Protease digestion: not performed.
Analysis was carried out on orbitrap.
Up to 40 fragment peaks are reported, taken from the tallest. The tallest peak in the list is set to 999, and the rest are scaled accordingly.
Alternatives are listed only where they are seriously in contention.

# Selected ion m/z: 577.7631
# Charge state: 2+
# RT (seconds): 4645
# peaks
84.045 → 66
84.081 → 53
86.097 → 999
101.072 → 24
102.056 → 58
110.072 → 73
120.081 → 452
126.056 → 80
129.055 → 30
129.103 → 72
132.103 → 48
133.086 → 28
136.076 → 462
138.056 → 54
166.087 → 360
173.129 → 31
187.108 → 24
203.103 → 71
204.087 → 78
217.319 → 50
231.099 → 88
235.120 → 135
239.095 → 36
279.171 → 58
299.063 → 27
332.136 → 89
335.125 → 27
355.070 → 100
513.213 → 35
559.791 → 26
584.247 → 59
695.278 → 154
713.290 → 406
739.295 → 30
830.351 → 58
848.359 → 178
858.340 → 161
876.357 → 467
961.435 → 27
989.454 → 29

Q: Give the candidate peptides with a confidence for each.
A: HPDYAEYIF - 0.99

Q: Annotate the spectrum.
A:
mz,ion
166.087,y1
279.171,y2
235.120,b2
513.213,b4
584.247,b5
713.290,b6
876.357,b7
332.136,b3-H2O
695.278,b6-H2O
858.340,b7-H2O
848.359,a7
739.295,int. PDYAEY
84.045,imm. E-H2O
86.097,imm. L/I
102.056,imm. E
110.072,imm. H
120.081,imm. F
136.076,imm. Y